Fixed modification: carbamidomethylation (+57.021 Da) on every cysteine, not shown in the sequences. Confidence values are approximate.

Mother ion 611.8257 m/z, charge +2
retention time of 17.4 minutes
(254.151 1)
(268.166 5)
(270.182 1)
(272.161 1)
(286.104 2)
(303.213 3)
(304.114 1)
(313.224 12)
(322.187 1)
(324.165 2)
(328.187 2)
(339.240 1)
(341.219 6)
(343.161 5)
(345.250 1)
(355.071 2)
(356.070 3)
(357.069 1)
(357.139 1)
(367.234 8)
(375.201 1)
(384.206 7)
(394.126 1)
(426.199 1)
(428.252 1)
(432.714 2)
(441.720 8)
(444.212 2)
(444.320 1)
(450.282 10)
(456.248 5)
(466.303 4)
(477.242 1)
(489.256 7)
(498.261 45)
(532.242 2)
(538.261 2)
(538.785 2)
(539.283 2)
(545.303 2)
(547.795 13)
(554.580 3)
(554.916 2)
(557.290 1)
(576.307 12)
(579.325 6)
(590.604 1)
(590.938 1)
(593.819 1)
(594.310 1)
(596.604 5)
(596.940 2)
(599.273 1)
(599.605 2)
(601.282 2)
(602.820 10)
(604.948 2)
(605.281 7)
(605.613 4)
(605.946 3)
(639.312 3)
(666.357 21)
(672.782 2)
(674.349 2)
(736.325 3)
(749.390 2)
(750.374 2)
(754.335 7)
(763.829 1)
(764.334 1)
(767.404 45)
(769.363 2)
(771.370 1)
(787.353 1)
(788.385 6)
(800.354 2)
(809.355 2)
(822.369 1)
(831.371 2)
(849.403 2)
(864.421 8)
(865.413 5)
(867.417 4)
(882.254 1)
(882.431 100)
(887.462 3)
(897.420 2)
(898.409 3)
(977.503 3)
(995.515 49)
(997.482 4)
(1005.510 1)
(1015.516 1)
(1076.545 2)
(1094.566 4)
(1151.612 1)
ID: AGVIDTSEFRK
Assignment confidence: 99%
Mods: none | Matched intensity: 73% | Bond coverage: 10 of 10 | Protein's organism: Myxococcus xanthus | Neutral mass: 1221.637 Da | Residues the ladder does not order: none
Marked peaks: 303.213 [y2], 450.282 [y3], 579.325 [y4], 666.357 [y5], 767.404 [y6], 384.206 [y6(2+)], 882.431 [y7], 441.720 [y7(2+)], 995.515 [y8], 498.261 [y8(2+)], 547.795 [y9(2+)], 1151.612 [y10], 576.307 [y10(2+)], 341.219 [b4], 456.248 [b5], 557.290 [b6], 1076.545 [b10], 749.390 [y6-18], 750.374 [y6-17], 375.201 [y6-18(2+)], 864.421 [y7-18], 865.413 [y7-17], 432.714 [y7-18(2+)], 977.503 [y8-18], 489.256 [y8-18(2+)], 538.785 [y9-18(2+)], 539.283 [b6-18], 313.224 [a4], 428.252 [a5], 602.820 [prec-18(2+)], 270.182 [GVI internal], 286.104 [DTS-18 internal], 304.114 [DTS internal], 328.187 [VID internal]

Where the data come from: Species of origin: Myxococcus xanthus DK 1622. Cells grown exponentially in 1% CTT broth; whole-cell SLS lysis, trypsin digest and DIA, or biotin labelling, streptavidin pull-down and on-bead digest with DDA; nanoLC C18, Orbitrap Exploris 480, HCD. The sample: strain: DK1622 background; material: cells. Digestion was done with trypsin. MS2 spectra: HCD, acquired on Orbitrap Exploris 480.